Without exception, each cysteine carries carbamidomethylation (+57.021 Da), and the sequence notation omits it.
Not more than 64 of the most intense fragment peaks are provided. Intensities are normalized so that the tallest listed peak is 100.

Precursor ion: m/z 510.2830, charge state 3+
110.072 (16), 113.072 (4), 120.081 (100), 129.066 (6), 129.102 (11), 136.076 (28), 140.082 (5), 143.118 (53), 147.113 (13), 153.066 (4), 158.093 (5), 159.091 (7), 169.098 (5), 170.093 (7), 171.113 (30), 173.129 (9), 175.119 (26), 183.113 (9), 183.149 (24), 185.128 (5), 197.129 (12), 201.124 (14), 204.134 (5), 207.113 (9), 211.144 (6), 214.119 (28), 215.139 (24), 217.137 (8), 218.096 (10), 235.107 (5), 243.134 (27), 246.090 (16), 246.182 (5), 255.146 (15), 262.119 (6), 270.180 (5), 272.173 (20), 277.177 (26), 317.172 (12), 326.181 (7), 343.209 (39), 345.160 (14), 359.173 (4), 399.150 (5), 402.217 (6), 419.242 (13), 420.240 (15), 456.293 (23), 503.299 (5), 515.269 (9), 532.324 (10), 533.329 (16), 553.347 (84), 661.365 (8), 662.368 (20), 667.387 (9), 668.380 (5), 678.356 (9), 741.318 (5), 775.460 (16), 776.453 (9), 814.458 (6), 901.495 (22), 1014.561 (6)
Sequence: AVVNMISFNPIAPR
P(correct): 99%
Next best: n/a
PTMs: none
Calculated monoisotopic mass: 1527.8232 Da
Precursor error: +2.6 ppm
Explained intensity: 65%
Backbone bonds with an ion: 11 of 13
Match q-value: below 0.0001
Neutral mass: 1527.827 Da
Residues the ladder does not order: A1-V2, N4-M5
Assigned peaks: Imm-F = 120.081 | a2 = 143.118 | y1-NH3 = 158.093 | int. AP = 169.098 | b2 = 171.113 | int. IS-CO = 173.129 | y1 = 175.119 | int. IS-H2O = 183.113 | int. PI-CO = 183.149 | int. IA = 185.128 | int. IS = 201.124 | int. SF-CO = 207.113 | int. PI = 211.144 | int. VN = 214.119 | int. NM-CO = 218.096 | int. SF = 235.107 | int. NM = 246.090 | y2-NH3 = 255.146 | int. FN = 262.119 | b3 = 270.180 | y2 = 272.173 | y5++ = 277.177 | y3-NH3 = 326.181 | y3 = 343.209 | int. VNM = 345.160 | int. NMI = 359.173 | y4 = 456.293 | b5 = 515.269 | y5 = 553.347 | y6 = 667.387 | y7 = 814.458 | y8 = 901.495

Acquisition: Digested with trypsin. Fragmentation was done with HCD.